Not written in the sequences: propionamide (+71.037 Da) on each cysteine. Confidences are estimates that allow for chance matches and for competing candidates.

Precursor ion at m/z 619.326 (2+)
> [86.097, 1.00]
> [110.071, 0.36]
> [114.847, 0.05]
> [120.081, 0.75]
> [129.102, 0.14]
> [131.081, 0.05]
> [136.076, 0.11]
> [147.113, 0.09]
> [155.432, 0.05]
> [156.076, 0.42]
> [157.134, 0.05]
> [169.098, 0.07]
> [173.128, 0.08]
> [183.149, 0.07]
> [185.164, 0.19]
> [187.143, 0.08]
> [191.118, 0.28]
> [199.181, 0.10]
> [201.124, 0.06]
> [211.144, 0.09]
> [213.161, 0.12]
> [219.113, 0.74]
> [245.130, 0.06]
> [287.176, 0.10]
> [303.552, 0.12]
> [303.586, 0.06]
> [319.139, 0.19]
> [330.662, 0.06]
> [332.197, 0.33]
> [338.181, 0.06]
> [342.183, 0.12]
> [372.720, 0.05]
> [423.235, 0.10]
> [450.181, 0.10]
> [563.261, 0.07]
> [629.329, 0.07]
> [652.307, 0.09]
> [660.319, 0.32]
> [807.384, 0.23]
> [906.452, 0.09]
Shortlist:
1) FALVFPLMYH, 0.99
Elemental formula: C63H88N12O12S
Calculated monoisotopic mass: 1236.6365 Da
Bond coverage: 8 of 9
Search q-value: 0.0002
Specificity: one end was not made by the enzyme
Residues the ladder does not order: F1-A2
Labelled peaks: 156.076 y1; 319.139 y2; 450.181 y3; 563.261 y4; 660.319 y5; 330.662 y5^2; 807.384 y6; 906.452 y7; 219.113 b2; 332.197 b3; 191.118 a2; 183.149 int PL-CO; 185.164 int LV-CO; 211.144 int PL; 213.161 int LV; 245.130 int FP; 342.183 int PLM; 86.097 imm L/I; 110.071 imm H; 120.081 imm F; 136.076 imm Y

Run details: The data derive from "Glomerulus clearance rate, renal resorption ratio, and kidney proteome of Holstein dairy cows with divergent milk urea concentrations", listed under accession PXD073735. The sample derives from Bos taurus. The sample: strain: German Holstein; material: kidney cortex and medulla; medium: total mixed ration, 15% crude protein. Proteins were cut into peptides with trypsin. Spectrometer: Q Exactive HF.